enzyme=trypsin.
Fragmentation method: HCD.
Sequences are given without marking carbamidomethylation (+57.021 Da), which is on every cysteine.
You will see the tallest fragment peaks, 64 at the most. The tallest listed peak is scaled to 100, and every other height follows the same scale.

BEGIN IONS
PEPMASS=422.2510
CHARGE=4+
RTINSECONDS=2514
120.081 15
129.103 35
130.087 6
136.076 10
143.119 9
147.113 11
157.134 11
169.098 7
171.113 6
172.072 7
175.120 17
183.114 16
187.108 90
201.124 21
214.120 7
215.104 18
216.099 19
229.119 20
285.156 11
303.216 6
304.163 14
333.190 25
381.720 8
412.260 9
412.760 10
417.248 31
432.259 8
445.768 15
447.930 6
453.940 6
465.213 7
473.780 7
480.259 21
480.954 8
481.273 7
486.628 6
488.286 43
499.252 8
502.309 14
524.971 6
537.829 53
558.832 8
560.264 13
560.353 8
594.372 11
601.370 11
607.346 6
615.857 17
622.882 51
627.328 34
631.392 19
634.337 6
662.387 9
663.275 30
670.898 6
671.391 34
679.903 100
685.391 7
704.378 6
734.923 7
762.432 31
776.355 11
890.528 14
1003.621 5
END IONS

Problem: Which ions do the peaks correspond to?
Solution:
m/z 147.11: y1 +K
m/z 303.22: y2 +R
m/z 432.26: y3 +E
m/z 560.35: y4 +K
m/z 631.39: y5 +A
m/z 762.43: y6 +M
m/z 381.72: y6(2+)
m/z 890.53: y7 +K
m/z 445.77: y7(2+)
m/z 1003.62: y8 +L
m/z 502.31: y8(2+)
m/z 537.83: y9(2+) +A
m/z 594.37: y10(2+) +L
m/z 622.88: y11(2+) +G
m/z 679.90: y12(2+) +N
m/z 486.63: y13(3+) +V
m/z 524.97: y14(3+) +D
m/z 229.12: b2 +LD
m/z 499.25: b5 +VNG
m/z 129.10: y1-H2O
m/z 130.09: y1-NH3
m/z 670.90: y12-H2O(2+)
m/z 671.39: y12-NH3(2+)
m/z 201.12: a2
m/z 143.12: internal-GL-CO
m/z 171.11: internal-GL
m/z 172.07: internal-NG
m/z 187.11: internal-DV-CO
m/z 214.12: internal-VN
m/z 215.10: internal-DV
m/z 285.16: internal-NGL

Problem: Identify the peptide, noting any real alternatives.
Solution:
  LDVNGLALKMAKERK (prob. 99%)

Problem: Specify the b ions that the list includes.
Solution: b2 and b5.